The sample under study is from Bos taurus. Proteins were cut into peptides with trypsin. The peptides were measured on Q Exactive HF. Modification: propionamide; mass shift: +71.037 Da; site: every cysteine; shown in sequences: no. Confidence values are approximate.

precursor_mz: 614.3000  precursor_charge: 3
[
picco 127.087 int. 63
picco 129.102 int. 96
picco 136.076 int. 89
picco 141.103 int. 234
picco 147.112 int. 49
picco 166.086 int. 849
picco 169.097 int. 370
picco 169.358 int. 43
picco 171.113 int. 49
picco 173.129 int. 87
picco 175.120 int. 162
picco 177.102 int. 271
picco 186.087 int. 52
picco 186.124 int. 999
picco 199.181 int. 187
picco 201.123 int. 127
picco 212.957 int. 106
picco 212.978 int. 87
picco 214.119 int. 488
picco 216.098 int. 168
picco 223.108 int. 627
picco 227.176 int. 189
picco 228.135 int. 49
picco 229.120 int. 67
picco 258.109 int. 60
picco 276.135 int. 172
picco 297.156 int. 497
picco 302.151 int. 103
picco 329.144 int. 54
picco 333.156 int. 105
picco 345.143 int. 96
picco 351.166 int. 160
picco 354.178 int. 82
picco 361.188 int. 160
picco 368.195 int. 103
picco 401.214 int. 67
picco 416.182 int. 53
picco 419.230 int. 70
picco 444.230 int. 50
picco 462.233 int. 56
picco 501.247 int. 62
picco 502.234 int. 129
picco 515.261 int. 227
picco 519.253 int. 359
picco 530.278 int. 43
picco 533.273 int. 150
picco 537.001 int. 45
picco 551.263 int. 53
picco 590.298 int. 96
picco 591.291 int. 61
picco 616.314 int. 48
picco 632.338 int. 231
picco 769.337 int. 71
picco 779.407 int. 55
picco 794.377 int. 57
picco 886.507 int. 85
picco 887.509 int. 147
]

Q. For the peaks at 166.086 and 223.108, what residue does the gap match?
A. Observed 57.022, residue mass 57.021, matched to glycine (G).

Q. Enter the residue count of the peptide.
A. 17 residues long.

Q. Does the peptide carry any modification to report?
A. No, nothing to report.

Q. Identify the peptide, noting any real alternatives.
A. {"NVFTAVFQSQEAPAQGF": 0.99}

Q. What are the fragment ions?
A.
- int. AP-CO, 141.10
- y1, 166.09
- int. AP, 169.10
- int. AV, 171.11
- int. QG, 186.09
- a2, 186.12
- b2, 214.12
- int. QS, 216.10
- y2, 223.11
- int. QE, 258.11
- int. FQ, 276.14
- int. PAQ, 297.16
- int. QEA, 329.14
- y3-H2O, 333.16
- int. SQE, 345.14
- y3, 351.17
- int. PAQG, 354.18
- b3, 361.19
- int. APAQ, 368.20
- int. VFTA, 419.23
- b4-H2O, 444.23
- b4, 462.23
- y5-NH3, 502.23
- b5-H2O, 515.26
- y5, 519.25
- b5, 533.27
- y6, 590.30
- b6, 632.34
- b7, 779.41